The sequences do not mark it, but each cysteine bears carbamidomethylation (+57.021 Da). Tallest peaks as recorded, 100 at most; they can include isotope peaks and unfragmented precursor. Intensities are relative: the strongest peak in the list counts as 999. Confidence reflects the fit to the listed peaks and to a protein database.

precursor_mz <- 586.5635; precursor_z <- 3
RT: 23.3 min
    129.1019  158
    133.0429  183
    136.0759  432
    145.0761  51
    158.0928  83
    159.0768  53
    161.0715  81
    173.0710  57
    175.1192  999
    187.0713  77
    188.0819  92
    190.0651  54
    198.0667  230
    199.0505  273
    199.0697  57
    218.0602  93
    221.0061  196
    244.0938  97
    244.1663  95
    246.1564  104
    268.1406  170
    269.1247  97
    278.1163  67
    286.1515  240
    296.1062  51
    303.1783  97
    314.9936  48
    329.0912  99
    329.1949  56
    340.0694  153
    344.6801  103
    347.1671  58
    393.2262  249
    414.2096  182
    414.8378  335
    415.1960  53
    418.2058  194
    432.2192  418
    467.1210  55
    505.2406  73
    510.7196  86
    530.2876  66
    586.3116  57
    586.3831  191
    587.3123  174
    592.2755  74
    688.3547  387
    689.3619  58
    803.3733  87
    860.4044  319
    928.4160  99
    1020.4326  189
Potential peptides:
* GGEGCYNCGDTGHFAR 99%
Molecular formula: C70H100N24O26S2
Mass error: +0.3 ppm
Explained intensity: 47%
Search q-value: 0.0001
Peak assignments: 175.12 -> y1; 246.16 -> y2; 393.23 -> y3; 530.29 -> y4; 688.35 -> y6; 344.68 -> y6++; 803.37 -> y7; 860.40 -> y8; 1020.43 -> y9; 510.72 -> y9++; 244.09 -> b3; 158.09 -> y1-NH3; 159.08 -> internal TG; 187.07 -> internal GE; 190.07 -> internal GC-CO; 218.06 -> internal GC; 278.12 -> internal YN; 133.04 -> C(cam) immonium; 136.08 -> Y immonium; 689.36 -> y6 iso1

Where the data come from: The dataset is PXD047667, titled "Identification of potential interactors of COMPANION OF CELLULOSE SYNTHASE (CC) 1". The material is from Arabidopsis thaliana. Sample details: material: seedlings; time: 10 days growth; medium: liquid half-strength Murashige and Skoog with 1% sucrose; extract: microsomal fraction, anti-GFP immunoprecipitation. Digestion protease: trypsin. Run on Q Exactive HF, fragmented with HCD.